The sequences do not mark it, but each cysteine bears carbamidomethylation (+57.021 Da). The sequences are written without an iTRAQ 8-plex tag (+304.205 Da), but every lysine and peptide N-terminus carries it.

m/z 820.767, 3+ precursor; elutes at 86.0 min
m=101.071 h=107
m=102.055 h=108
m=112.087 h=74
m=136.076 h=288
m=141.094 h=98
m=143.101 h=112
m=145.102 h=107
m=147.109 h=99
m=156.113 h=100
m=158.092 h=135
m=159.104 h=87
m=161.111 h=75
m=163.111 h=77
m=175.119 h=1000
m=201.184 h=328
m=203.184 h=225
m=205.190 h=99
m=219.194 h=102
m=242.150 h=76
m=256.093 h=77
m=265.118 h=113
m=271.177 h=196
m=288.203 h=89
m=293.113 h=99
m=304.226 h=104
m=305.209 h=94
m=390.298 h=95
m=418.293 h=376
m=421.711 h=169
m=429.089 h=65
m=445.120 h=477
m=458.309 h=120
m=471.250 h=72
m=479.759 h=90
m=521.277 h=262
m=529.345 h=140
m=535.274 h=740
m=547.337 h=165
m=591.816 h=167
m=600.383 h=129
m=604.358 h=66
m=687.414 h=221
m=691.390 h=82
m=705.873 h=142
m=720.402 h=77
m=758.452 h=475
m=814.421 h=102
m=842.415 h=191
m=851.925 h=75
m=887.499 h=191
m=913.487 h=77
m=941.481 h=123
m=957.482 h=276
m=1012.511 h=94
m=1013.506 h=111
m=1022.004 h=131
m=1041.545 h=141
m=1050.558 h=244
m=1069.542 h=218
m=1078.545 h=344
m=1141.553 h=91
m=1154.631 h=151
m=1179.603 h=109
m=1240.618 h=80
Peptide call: LEGSEVQLVEYEASAAGLIR and a sodium ion in place of a proton (+21.982 Da), position not fixed by the fragments (90%)
Observed mass: 2459.279 Da
Peak assignments: 101.071 -> immonium Q | 102.055 -> immonium E | 112.087 -> immonium R-NH3 | 136.076 -> immonium Y | 158.092 -> y1-NH3 | 175.119 -> y1 | 242.150 -> int QL | 265.118 -> int EY-CO | 271.177 -> y2-NH3 | 288.203 -> y2 | 293.113 -> int EY | 305.209 -> intact tag | 390.298 -> a1 | 418.293 -> b1 | 458.309 -> y4 | 529.345 -> y5 | 547.337 -> b2 | 600.383 -> y6 | 604.358 -> b3 | 687.414 -> y7 | 691.390 -> b4 | 758.452 -> y8 | 814.421 -> a5 | 842.415 -> b5 | 887.499 -> y9 | 913.487 -> a6 | 941.481 -> b6 | 957.482 -> y18++ | 1022.004 -> y19++ | 1041.545 -> a7 | 1050.558 -> y10 | 1069.542 -> b7 | 1179.603 -> y11

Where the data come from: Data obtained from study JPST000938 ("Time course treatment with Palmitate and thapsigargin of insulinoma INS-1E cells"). The sample was obtained from Rattus rattus. Conditions of this sample: material: INS-1E insulinoma cells; strain: INS-1E. Cleaved with trypsin. The fragmentation method was HCD, and the measurements were made on LTQ Orbitrap Velos.